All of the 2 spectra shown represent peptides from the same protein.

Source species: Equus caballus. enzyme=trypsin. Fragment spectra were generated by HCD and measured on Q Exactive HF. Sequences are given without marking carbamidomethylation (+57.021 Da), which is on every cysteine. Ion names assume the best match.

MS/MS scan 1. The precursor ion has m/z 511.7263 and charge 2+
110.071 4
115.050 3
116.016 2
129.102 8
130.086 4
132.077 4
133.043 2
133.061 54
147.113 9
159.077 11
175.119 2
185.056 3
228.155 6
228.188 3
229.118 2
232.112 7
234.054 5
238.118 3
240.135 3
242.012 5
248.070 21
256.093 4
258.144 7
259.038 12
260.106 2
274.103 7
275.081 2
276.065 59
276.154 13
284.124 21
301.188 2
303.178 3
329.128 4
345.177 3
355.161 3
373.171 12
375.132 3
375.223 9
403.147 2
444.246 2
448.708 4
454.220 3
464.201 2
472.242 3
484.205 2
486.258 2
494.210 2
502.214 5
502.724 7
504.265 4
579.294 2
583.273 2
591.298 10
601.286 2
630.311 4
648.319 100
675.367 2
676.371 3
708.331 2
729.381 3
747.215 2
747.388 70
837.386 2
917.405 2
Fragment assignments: 147.113 (y1) | 276.154 (y2) | 375.223 (y3) | 504.265 (y4) | 591.298 (y5) | 648.319 (y6) | 747.388 (y7) | 276.065 (b2) | 375.132 (b3) | 129.102 (y1-H2O) | 130.086 (y1-NH3) | 258.144 (y2-H2O) | 486.258 (y4-H2O) | 630.311 (y6-H2O) | 729.381 (y7-H2O) | 248.070 (a2) | 502.724 (precursor-H2O++) | 229.118 (internal EV) | 232.112 (internal CV-CO) | 256.093 (internal GSE-H2O) | 260.106 (internal CV) | 274.103 (internal GSE) | 373.171 (internal VGSE) | 133.043 (imm(C(cam)))
Possible peptides:
1. DCVGSEVEK: very high

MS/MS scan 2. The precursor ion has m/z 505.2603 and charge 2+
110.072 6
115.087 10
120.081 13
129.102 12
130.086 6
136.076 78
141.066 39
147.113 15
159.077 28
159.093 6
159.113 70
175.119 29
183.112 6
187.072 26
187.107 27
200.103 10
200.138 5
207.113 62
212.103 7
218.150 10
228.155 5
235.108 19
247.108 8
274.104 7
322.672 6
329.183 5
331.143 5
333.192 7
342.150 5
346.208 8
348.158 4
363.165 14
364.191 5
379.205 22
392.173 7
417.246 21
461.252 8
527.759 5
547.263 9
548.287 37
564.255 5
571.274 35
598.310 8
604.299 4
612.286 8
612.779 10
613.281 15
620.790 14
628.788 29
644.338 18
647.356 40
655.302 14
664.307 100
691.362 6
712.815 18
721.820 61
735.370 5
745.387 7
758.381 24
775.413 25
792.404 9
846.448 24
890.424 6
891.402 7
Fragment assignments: 147.113 (y1) | 218.150 (y2) | 346.208 (y3) | 417.246 (y4) | 548.287 (y5) | 647.356 (y6) | 775.413 (y7) | 846.448 (y8) | 235.108 (b2) | 363.165 (b3) | 664.307 (b6) | 129.102 (y1-H2O) | 130.086 (y1-NH3) | 200.138 (y2-H2O) | 329.183 (y3-NH3) | 758.381 (y7-NH3) | 207.113 (a2) | 200.103 (internal AQ) | 331.143 (internal MAQ) | 136.076 (imm(Y))
Possible peptides:
1. YAQVMAQAK: very high

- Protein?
  Phosphoglycerate kinase 2 (PGK2, Q8MIF7).

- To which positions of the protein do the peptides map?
  DCVGSEVEK (98-106), YAQVMAQAK (324-332).

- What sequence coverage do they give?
  Out of 417 residues, 18; that is 4%.